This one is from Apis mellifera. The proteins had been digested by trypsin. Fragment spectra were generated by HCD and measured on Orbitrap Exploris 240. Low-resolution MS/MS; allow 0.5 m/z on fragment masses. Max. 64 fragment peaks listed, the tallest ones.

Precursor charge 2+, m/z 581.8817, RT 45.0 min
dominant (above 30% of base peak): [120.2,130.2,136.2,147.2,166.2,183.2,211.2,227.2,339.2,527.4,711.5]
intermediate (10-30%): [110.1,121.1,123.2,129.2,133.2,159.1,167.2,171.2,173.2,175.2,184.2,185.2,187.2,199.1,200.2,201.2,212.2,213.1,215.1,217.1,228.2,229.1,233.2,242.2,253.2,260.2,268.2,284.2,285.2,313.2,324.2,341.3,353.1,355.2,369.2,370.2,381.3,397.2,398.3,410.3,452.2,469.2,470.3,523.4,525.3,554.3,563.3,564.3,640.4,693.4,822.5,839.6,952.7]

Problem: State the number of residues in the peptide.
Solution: 11 residues in total.

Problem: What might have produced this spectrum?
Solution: LPIQAIGPLLK
Posterior probability: 99%
Next best: n/a

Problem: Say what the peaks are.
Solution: 183.2 is a2 | 211.2 is b2 | 147.2 is y1 | 711.5 is y7 | 527.4 is y5 | 130.2 is y1-NH3 | 260.2 is y2 | 822.5 is y8-NH3 | 242.2 is y2-H2O | 839.6 is y8 | 640.4 is y6 | 324.2 is b3 | 452.2 is b4 | 523.4 is b5 | 952.7 is y9 | 470.3 is y4 | 693.4 is b7

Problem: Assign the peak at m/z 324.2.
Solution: m/z: 324.2 | Ion: b3 | Description: the first 3 residues (LPI), charge 1+